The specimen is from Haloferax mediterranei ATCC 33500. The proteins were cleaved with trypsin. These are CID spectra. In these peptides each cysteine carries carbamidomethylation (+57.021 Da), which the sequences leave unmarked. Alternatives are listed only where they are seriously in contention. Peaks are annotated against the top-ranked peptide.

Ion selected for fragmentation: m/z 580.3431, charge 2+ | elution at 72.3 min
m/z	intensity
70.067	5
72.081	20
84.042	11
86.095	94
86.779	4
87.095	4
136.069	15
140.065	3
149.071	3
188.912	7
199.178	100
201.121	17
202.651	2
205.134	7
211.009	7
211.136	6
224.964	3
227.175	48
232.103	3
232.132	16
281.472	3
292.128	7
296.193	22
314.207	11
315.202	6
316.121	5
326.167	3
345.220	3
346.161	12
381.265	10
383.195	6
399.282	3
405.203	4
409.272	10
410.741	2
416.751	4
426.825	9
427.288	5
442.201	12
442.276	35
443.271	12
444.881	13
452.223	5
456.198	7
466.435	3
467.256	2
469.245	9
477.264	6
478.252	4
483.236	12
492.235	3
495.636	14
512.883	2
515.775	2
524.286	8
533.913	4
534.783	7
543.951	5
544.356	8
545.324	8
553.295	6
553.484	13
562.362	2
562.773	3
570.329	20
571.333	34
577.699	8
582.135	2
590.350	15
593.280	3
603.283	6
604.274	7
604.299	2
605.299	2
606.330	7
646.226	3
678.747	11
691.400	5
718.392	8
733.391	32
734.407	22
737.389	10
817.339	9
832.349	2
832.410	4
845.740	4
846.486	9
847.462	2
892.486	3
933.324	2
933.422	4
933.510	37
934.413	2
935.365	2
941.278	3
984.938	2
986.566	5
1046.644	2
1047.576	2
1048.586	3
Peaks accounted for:
345.220 y3 +LGR
442.276 y4 +P
570.329 y5 +Q
733.391 y6 +Y
846.486 y7 +L
933.510 y8 +S
467.256 y8^2
227.175 b2 +LL
314.207 b3 +S
427.288 b4 +L
590.350 b5 +Y
553.295 y5-NH3
296.193 b3-H2O
409.272 b4-H2O
199.178 a2
571.333 precursor-H2O^2
201.121 internal LS
292.128 internal YQ
477.264 internal LSLY
70.067 Imm-P
86.095 Imm-L/I
Sequence: LLSLYQPLGR, probability 0.99
Formula: C54H90N14O14
Calculated monoisotopic mass: 1158.6761 Da
Intensity explained: 52%
Cleavages seen: 6 of 9
From protein: Glycosyl transferase (rfaG, I3R4X8)
Residues: 127-136
Measured neutral mass: 1158.672 Da